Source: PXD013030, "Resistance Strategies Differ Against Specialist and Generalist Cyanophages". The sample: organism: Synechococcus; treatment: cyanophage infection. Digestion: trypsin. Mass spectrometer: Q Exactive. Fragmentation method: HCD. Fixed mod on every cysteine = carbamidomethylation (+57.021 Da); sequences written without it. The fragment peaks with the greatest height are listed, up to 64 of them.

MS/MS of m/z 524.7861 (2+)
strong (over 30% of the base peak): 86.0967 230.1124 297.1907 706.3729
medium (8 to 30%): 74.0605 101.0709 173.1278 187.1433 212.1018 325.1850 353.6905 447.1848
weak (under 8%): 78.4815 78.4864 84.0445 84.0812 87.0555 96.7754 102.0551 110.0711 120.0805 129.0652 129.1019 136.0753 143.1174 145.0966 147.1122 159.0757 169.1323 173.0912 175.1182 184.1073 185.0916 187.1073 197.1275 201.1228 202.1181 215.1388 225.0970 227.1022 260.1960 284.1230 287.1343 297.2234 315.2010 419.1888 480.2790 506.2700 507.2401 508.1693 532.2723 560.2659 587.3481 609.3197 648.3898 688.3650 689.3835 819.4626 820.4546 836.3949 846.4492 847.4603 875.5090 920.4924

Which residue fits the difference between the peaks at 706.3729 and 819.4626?
Delta = 113.0897; match: leucine or isoleucine (L/I) (residue mass 113.0841).

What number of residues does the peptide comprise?
Residue count: 10.

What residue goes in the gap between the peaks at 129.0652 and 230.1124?
Spacing 101.0472 -> threonine (T), residue mass 101.0477.

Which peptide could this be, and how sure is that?
GATIPEGYLK - high, 99%

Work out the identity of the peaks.
* 147.1122 = y1+
* 260.1960 = y2+
* 480.2790 = y4+
* 609.3197 = y5+
* 706.3729 = y6+
* 353.6905 = y6++
* 819.4626 = y7+
* 129.0652 = b2+
* 230.1124 = b3+
* 129.1019 = y1-H2O+
* 688.3650 = y6-H2O+
* 212.1018 = b3-H2O+
* 325.1850 = b4-H2O+
* 101.0709 = a2+
* 202.1181 = a3+
* 145.0966 = int(AT-CO)
* 173.0912 = int(AT)
* 187.1433 = int(TI-CO)
* 197.1275 = int(TI-H2O)
* 215.1388 = int(TI)
* 227.1022 = int(PE)
* 284.1230 = int(PEG)
* 447.1848 = int(PEGY)
* 560.2659 = int(PEGYL)
* 74.0605 = T immonium
* 84.0445 = E-H2O immonium
* 84.0812 = K-NH3 immonium
* 86.0967 = L/I immonium
* 102.0551 = E immonium
* 136.0753 = Y immonium

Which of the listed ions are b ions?
b2 and b3.

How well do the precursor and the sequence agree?
Calc. m/z 524.7873, error -2.3 ppm.

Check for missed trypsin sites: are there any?
None.